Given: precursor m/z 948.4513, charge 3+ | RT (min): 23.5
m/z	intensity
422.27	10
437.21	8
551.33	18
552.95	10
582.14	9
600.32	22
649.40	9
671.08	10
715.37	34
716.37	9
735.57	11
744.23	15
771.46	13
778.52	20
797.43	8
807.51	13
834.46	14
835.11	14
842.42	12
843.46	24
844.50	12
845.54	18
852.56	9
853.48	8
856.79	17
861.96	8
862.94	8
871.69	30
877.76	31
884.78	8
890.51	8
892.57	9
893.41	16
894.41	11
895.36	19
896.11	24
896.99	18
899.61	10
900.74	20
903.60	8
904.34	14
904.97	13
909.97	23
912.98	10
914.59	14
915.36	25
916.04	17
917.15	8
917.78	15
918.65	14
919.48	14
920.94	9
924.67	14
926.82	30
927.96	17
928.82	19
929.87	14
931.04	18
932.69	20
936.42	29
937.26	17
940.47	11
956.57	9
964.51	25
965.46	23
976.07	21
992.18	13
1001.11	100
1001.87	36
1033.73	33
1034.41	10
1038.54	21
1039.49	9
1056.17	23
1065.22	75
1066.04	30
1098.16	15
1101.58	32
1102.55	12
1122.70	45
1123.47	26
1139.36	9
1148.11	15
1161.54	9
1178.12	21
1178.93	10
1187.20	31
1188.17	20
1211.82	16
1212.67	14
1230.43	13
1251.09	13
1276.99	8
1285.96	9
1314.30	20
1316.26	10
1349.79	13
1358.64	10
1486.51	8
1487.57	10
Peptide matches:
#1 VNEKEDKPLSSEEQEHADEVQFGAK, confident, 99%
PTMs: none | Calculated mass: 2842.3257 Da | Precursor error: +2.2 ppm | Matched intensity: 41% | Protein: Uncharacterized protein (B2M23_10700, A0AAC9QU55) | Species: Eubacterium limosum | Precursor neutral mass: 2842.332 Da | Stretches of unproven order: V1-N2, P8-L9, S11-E13, V20-Q21, F22-K25
Fragment annotation: 422.27: y4, 600.32: b5, 649.40: y6, 715.37: b6, 716.37: b6+i, 778.52: y7, 807.51: b14²⁺, 843.46: b7, 844.50: b7+i, 852.56: y15²⁺, 871.69: b15²⁺ or y23-H2O³⁺, 877.76: y23³⁺, 893.41: y8, 894.41: y8+i, 896.11: y16²⁺, 940.47: b8 or b16²⁺, 964.51: y9, 976.07: b17²⁺, 1001.11: y18²⁺, 1033.73: b18²⁺, 1065.22: y19²⁺, 1098.16: b19²⁺, 1101.58: y10, 1102.55: y10+i, 1122.70: y20²⁺, 1187.20: y21²⁺, 1211.82: b21²⁺, 1251.09: y22²⁺, 1358.64: y12

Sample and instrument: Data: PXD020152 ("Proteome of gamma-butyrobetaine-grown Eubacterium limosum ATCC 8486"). Organism of origin: Eubacterium limosum. Sample details: strain: ATCC 8486; genome: CP019962.1; material: cells; treatment: gamma-butyrobetaine as growth substrate; dose: 50 mM; medium: defined anaerobic low salt medium. Proteins were proteolysed with trypsin. The spectra were recorded on Orbitrap Fusion. Fragments were measured at unit resolution, so match them within 0.5 m/z.